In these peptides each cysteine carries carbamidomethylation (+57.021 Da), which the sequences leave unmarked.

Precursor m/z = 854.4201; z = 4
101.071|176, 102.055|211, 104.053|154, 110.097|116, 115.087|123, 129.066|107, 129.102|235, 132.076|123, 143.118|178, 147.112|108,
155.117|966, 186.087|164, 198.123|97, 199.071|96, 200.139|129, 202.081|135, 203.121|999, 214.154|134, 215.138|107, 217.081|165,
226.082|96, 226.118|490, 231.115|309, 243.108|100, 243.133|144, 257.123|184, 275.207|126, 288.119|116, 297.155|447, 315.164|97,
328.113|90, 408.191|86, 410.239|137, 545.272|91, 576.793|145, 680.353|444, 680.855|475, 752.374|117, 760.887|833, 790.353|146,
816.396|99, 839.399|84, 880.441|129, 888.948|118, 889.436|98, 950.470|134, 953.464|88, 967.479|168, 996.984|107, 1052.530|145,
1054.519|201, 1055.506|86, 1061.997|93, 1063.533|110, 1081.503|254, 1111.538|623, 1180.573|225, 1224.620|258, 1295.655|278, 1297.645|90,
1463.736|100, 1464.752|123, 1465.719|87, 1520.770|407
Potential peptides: {"VMSNLVEHNGVLESEAGQPQALGSSGTCSSLKK": "99%"}
Modifications: only the fixed ones
Formula: C141H236N42O52S2
Share of listed intensity explained: 65%
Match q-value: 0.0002
Protein: Ribosomal RNA processing protein 1 homolog B (RRP1B, Q14684)
Protein's organism: Homo sapiens
Precursor neutral mass: 3413.651 Da
Order taken from the database: V1-M2, S3-L5, V6-G10, L12-E13, A16-Q18, P19-Q20, S25-L31
Peak assignments: 101.071 is imm(Q), 102.055 is imm(E), 104.053 is imm(M), 129.066 is int AG, 129.102 is y1-H2O, 147.112 is y1, 186.087 is int GQ, 198.123 is int QP-CO, 199.071 is int ES-H2O, 202.081 is int SN, 203.121 is a2, 215.138 is int LE-CO, 217.081 is int ES, 226.118 is int QP, 231.115 is b2, 243.133 is int LE, 257.123 is int AGQ, 275.207 is y2, 288.119 is int SEA, 297.155 is int PQA, 315.164 is int SNL, 410.239 is int PQAL, 545.272 is b5, 752.374 is y15-NH3^2, 760.887 is y15^2, 816.396 is y16-NH3^2, 888.948 is y18^2, 953.464 is y19^2, 967.479 is y9, 996.984 is y20^2, 1054.519 is y10, 1081.503 is b10, 1111.538 is y11, 1180.573 is b11, 1224.620 is y12, 1295.655 is y13, 1520.770 is y15

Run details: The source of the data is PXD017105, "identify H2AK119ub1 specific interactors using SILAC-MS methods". Species sampled: Homo sapiens. Recorded for this sample: strain: HEK293T; material: nuclear extract pull-down; extract: mononucleosome pull-down, in-gel digest; bait: H2AK119ub1 mononucleosome and unmodified H2A mononucleosome mixed. The digestion used trypsin. Measured on Q Exactive (HCD).